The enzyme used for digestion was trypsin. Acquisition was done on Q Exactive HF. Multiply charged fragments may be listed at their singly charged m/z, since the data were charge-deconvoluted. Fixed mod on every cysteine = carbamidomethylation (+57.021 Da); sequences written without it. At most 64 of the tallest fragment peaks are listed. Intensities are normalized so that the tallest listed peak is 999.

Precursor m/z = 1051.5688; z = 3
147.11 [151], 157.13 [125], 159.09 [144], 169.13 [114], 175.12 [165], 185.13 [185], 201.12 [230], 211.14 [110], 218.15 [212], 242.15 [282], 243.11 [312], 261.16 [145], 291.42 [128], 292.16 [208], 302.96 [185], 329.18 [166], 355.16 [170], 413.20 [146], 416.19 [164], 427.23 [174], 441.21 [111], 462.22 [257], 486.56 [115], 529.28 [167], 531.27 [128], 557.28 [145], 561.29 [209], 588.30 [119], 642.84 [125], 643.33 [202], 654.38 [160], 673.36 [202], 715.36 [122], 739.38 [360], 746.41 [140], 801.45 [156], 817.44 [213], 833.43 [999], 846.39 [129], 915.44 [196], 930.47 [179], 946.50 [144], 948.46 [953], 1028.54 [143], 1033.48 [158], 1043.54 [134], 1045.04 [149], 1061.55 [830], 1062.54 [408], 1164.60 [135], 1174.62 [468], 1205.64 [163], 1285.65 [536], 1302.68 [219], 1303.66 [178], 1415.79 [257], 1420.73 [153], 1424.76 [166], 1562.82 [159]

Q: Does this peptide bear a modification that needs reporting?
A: Negative.

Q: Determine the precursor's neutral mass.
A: Take the m/z, subtract 1.00728, multiply what remains by 3, and you get 3151.685 Da.

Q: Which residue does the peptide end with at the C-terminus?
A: The residue is lysine (K).

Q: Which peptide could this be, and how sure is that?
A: LANQFSIYKPVTDLFLQLLDSGKVDEAK (confidence 99%)

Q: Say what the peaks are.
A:
147.11: y1
218.15: y2
462.22: y4
561.29: y5
746.41: y7
833.43: y8
948.46: y9
1061.55: y10
531.27: y10++
1174.62: y11
1302.68: y12
1415.79: y13
1562.82: y14
946.50: y17++
185.13: b2
427.23: b4
739.38: b13++
201.12: y2-NH3
329.18: y3-H2O
1043.54: y10-H2O
1285.65: y12-NH3
642.84: y12-H2O++
557.28: b5-NH3
643.33: b6-H2O
673.36: b12-NH3++
157.13: a2
242.15: internal LQ
243.11: internal NQ
261.16: internal LF
292.16: internal YK
413.20: internal PVTD

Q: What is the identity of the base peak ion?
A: Identity of m/z 833.43: y8 - the last 8 residues (SGKVDEAK), charge 1+.

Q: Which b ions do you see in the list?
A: b2, b4 and b13.

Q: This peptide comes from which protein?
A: Leucine-rich PPR motif-containing protein, mitochondrial (Lrpprc, G3GV47), residues 1242 to 1269.

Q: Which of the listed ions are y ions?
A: y1, y2, y4, y5, y7, y8, y9, y10, y11, y12, y13, y14 and y17.